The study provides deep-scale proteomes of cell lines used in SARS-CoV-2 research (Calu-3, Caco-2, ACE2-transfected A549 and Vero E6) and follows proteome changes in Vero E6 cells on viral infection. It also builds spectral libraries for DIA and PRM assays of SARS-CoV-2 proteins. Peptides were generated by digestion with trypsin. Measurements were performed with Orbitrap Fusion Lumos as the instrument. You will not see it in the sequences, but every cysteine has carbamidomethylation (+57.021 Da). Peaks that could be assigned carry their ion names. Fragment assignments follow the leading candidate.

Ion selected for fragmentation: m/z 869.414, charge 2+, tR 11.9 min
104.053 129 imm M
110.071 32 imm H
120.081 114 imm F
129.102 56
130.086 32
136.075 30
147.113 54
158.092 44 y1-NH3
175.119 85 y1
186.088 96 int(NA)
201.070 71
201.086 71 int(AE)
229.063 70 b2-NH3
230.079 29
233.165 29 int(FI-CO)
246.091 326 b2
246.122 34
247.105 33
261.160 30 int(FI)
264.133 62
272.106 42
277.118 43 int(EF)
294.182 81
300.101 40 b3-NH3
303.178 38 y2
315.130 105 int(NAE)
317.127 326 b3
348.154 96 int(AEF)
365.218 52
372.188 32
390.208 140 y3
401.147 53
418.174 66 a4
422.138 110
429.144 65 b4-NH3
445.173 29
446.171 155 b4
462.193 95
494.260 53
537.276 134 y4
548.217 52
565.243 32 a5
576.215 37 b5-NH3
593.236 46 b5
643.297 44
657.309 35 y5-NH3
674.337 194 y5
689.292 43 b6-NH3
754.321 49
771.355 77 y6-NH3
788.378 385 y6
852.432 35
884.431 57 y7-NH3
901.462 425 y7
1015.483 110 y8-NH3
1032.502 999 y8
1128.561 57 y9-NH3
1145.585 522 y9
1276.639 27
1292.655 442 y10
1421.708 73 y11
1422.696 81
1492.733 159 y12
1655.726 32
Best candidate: MNAEFIMLNHFSQR - firm, 99%
Modified residues: none | Molecular formula: C76H116N22O21S2 | Theoretical neutral mass: 1736.8127 Da | Share of listed intensity explained: 82% | Bond coverage: 12 of 13 | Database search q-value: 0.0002 | Neutral mass: 1736.813 Da | Order taken from the database: M1-N2